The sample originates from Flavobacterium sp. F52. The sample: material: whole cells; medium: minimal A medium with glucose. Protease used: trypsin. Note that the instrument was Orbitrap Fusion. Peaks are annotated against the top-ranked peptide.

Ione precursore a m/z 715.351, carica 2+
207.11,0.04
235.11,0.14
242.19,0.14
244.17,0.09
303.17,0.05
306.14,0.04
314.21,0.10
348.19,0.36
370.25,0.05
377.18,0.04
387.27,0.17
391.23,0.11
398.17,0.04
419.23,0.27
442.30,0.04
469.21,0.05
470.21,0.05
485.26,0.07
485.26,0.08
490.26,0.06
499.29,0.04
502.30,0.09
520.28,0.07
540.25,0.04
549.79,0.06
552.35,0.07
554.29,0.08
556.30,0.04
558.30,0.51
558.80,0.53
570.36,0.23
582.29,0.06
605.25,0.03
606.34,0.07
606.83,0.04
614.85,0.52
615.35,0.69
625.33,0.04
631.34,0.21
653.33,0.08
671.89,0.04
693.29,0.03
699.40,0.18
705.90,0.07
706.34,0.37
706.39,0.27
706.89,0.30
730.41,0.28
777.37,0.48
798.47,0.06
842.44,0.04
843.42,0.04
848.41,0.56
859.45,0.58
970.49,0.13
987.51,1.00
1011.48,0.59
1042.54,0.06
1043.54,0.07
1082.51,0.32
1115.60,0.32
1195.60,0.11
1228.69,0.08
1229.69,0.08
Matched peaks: 244.17 -> y2+ +PK | 391.23 -> y3+ +F | 520.28 -> y4+ +E | 706.34 -> y6+ +GE | 777.37 -> y7+ +A | 848.41 -> y8+ +A | 1011.48 -> y9+ +Y | 1082.51 -> y10+ +A | 1195.60 -> y11+ +L | 235.11 -> b2+ +YA | 348.19 -> b3+ +L | 419.23 -> b4+ +A | 582.29 -> b5+ +Y | 653.33 -> b6+ +A | 207.11 -> a2+ | 554.29 -> a5+ | 625.33 -> a6+ | 306.14 -> int. AYA | 377.18 -> int. AYAA
What it could be: {"YALAYAAGEEFPK": 0.99}
PTMs: none | Formula: C68H96N14O20 | Theoretical neutral mass: 1428.6925 Da | Cleavages seen: 9 of 12 | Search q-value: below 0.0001 | Source protein: Beta sliding clamp (dnaN, A0A1G5IXQ5) | Location: 105-117 | Neutral mass: 1428.687 Da